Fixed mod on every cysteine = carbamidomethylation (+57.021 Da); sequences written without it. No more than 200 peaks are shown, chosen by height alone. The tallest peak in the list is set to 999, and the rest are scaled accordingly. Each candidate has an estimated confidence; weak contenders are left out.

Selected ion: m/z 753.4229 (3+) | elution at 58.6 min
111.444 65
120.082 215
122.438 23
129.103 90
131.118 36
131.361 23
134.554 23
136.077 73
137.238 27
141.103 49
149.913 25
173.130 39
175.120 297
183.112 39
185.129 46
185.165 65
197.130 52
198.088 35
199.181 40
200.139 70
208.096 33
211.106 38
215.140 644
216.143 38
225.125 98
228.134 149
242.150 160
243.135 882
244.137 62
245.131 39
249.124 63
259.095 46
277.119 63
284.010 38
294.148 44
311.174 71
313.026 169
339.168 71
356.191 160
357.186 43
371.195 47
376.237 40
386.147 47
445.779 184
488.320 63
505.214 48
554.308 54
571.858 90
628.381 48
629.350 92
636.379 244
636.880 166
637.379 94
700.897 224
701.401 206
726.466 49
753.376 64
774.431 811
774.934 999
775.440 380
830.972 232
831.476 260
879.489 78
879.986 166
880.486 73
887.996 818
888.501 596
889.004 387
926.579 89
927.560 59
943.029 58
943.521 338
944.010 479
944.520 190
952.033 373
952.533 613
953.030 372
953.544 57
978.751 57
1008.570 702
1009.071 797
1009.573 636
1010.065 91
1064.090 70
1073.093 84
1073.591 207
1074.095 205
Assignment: IEIQNIFEEAQSLVREKIV (99%)
Modifications: none
Mass error: +6.7 ppm
Explained intensity: 78%
Bonds covered: 10 of 18
From protein: BAG family molecular chaperone regulator 5 (BAG5, Q9UL15)
Position in protein: 92-110
Protein's organism: Homo sapiens
Peaks accounted for: y4 at 488.320, y10++ at 571.858, y11++ at 636.379, y12++ at 700.897, y13++ at 774.431, y14++ at 830.972, y15++ at 887.996, y16++ at 952.033, y17++ at 1008.570, y18++ at 1073.093, b2 at 243.135, y6-NH3 at 726.466, y8-NH3 at 926.579, y15-NH3++ at 879.489, y16-H2O++ at 943.029, y16-NH3++ at 943.521, y18-H2O++ at 1064.090, b2-H2O at 225.125, a2 at 215.140, int. NI-CO at 200.139, int. NI at 228.134, int. IQ at 242.150, int. FE-CO at 249.124, int. EE at 259.095, int. FE at 277.119, int. EIQ at 371.195, F immonium at 120.082, a2 iso1 at 216.143, b2 iso1 at 244.137, y11++ iso1 at 636.880, y11++ iso2 at 637.379, y12++ iso1 at 701.401, y13++ iso1 at 774.934, y13++ iso2 at 775.440, y14++ iso1 at 831.476, y15++ iso1 at 888.501, y15++ iso2 at 889.004, y16++ iso1 at 952.533, y16++ iso2 at 953.030, y17++ iso1 at 1009.071, y17++ iso2 at 1009.573, y18++ iso1 at 1073.591, y18++ iso2 at 1074.095

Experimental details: Sampled organism(s): Homo sapiens. The fragmentation method was HCD.